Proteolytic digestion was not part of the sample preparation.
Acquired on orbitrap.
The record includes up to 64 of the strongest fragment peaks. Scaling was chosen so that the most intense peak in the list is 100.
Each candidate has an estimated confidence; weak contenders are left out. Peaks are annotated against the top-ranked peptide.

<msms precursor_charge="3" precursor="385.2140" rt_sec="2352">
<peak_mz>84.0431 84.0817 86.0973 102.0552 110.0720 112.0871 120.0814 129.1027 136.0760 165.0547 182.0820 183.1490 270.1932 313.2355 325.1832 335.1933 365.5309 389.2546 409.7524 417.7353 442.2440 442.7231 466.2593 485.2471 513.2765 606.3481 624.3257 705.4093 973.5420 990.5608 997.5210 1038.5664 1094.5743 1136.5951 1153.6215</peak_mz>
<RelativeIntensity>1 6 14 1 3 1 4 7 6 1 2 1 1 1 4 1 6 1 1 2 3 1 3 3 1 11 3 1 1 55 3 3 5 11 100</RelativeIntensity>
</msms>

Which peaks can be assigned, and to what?
1153.62 is p+ | 86.10 is immonium L/I | 136.08 is immonium Y | 120.08 is immonium F | 997.52 is y8+ | 442.24 is b4+ | 485.25 is y3+ | 624.33 is y4-NH3+ | 182.08 is y1+ | 112.09 is immonium R-NH3 | 513.28 is b5+ | 270.19 is b2+ | 442.72 is y7++ | 335.19 is b6++

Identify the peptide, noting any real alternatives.
1. RLDGARFRY: very likely